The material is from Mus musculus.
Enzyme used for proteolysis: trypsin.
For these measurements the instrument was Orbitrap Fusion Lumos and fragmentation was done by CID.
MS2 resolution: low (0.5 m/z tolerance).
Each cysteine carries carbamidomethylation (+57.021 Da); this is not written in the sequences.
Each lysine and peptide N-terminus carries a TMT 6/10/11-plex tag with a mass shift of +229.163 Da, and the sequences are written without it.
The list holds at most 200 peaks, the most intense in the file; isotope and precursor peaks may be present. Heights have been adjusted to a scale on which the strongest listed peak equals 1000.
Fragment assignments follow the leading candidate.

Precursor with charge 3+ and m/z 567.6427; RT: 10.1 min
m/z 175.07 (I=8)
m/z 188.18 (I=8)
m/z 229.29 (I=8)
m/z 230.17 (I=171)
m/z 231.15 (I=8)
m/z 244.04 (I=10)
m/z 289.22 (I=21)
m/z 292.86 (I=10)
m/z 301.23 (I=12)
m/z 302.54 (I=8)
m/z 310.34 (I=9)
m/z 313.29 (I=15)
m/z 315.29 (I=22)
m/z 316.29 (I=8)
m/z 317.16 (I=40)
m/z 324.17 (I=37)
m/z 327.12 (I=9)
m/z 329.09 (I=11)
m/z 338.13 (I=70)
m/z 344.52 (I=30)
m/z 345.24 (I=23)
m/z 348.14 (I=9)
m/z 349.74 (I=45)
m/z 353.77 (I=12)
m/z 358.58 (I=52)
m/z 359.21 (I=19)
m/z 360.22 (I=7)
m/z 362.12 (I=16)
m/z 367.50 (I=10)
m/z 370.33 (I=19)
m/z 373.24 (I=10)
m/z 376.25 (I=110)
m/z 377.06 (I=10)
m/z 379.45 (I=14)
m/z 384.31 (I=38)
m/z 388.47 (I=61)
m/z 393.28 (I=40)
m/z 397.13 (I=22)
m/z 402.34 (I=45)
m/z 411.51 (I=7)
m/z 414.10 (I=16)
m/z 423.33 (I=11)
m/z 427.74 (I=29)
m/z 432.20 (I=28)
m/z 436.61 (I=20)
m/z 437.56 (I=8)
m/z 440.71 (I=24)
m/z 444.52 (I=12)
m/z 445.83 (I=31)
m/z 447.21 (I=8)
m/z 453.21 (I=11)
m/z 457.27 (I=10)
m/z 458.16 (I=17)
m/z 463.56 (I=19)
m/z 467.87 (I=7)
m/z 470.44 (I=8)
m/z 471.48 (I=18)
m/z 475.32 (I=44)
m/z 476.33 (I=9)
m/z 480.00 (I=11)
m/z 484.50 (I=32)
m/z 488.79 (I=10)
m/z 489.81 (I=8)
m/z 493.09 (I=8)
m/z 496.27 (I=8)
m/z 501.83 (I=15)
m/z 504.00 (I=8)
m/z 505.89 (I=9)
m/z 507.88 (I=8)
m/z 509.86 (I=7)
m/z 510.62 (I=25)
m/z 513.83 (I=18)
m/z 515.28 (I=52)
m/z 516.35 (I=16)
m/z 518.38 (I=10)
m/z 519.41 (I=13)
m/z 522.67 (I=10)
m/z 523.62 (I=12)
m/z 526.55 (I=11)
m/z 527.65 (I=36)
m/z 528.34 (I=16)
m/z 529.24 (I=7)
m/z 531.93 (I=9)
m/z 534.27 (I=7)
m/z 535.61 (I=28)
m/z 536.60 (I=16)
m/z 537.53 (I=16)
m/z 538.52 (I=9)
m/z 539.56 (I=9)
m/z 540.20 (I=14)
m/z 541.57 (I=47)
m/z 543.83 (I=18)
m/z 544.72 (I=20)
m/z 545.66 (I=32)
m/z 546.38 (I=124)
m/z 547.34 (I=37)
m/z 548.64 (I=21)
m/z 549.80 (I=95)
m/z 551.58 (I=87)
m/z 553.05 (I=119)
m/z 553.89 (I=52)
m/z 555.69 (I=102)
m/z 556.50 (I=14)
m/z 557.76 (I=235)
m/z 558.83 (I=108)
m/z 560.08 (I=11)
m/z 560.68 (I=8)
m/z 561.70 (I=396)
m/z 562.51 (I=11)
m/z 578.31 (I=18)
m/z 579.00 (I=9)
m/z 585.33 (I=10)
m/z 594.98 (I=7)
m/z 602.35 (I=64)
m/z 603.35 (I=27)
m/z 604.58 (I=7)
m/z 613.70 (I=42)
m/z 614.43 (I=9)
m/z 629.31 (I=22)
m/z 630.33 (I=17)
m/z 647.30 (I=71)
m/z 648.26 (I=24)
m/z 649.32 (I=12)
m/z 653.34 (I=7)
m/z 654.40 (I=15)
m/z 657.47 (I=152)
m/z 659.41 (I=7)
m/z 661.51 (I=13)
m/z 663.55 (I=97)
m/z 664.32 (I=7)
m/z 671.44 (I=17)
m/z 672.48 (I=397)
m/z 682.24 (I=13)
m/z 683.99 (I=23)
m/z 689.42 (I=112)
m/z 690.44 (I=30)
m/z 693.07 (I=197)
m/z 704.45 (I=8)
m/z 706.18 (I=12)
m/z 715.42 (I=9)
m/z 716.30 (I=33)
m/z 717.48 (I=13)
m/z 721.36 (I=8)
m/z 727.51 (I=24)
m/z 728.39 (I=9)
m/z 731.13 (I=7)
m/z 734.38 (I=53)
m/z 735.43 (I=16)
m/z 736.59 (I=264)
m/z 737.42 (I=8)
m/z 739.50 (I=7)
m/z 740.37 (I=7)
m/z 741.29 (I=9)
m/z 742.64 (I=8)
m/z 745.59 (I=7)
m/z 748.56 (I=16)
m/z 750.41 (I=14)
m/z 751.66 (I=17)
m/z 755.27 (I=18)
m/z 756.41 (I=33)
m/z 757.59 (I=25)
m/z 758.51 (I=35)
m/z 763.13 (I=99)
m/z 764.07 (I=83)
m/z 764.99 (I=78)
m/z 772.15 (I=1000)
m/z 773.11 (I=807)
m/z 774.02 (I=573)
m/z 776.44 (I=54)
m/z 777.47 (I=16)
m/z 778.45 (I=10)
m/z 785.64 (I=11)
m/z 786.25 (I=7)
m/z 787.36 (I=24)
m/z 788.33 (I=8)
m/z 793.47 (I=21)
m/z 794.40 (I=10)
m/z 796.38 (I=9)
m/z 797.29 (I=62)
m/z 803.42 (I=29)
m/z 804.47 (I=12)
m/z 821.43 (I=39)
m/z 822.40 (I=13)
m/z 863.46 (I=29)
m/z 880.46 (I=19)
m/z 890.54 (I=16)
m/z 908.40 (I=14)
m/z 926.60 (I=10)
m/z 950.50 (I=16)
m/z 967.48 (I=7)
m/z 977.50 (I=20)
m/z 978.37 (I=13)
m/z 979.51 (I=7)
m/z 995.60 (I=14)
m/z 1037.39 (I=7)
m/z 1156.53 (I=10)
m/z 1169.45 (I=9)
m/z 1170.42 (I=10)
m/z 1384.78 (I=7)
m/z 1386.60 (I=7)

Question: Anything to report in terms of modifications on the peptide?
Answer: No.

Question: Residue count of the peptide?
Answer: Its length is 13 residues.

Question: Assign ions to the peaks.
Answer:
376.25 y1+ +K
793.47 y5+
440.71 y6++ +S
484.50 y7++ +S
657.47 y11++
693.07 y12++ +A
317.16 b1+ +S
546.38 b4+ +ASA
647.30 b5+ +T
734.38 b6+ +S
821.43 b7+ +S
663.55 b12++
515.28 y2-NH3+
602.35 y3-NH3+
689.42 y4-NH3+
776.44 y5-NH3+
629.31 b5-H2O+
803.42 b7-H2O+
289.22 a1+
561.70 precursor-H2O+++
377.06 y1+ isotope
516.35 y2-NH3+ isotope
547.34 b4+ isotope
603.35 y3-NH3+ isotope
648.26 b5+ isotope
690.44 y4-NH3+ isotope
735.43 b6+ isotope
777.47 y5-NH3+ isotope
794.40 y5+ isotope
804.47 b7-H2O+ isotope
822.40 b7+ isotope

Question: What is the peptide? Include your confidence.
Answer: SASATSSSSSSRK
Chance of being right: 0.99

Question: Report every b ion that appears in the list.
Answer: b1, b4, b5, b6, b7 and b12.